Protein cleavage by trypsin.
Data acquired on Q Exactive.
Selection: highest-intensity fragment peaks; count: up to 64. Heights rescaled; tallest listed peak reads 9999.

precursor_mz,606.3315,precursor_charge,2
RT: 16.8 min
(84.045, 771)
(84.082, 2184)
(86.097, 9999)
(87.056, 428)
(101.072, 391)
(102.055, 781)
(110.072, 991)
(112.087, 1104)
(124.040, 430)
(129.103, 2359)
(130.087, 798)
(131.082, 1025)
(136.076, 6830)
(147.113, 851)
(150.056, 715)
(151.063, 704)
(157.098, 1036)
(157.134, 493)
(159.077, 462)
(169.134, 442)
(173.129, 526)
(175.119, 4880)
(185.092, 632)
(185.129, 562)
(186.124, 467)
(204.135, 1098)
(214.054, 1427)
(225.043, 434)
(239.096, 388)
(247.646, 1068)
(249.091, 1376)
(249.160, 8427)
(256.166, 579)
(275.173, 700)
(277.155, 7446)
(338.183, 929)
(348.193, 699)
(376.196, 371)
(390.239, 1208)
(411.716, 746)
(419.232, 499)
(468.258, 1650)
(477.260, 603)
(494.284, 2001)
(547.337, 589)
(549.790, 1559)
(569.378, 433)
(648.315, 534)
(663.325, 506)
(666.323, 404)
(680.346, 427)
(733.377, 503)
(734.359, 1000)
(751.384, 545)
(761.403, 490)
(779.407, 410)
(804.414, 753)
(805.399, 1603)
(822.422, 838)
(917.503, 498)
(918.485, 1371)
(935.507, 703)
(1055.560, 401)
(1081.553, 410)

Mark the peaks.
y1 = 175.119; y3 = 494.284; y5 = 680.346; y6 = 751.384; y6^2 = 376.196; y7 = 822.422; y7^2 = 411.716; y8 = 935.507; y8^2 = 468.258; y9^2 = 549.790; b2 = 277.155; b3 = 390.239; y3-NH3 = 477.260; y5-NH3 = 663.325; y6-H2O = 733.377; y6-NH3 = 734.359; y7-H2O = 804.414; y7-NH3 = 805.399; y8-H2O = 917.503; y8-NH3 = 918.485; y9-NH3 = 1081.553; a2 = 249.160; internal-LA-CO = 157.134; internal-LA = 185.129; internal-LAA = 256.166; internal-YLA = 348.193; internal-YLAA = 419.232; imm L/I = 86.097; imm R-NH3 = 112.087; imm Y = 136.076

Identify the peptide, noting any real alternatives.
IYLAAADYRR (high)

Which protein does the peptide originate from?
Lipoprotein (NITMOv2_1444, A0A0K2GA76), residues 44 to 53.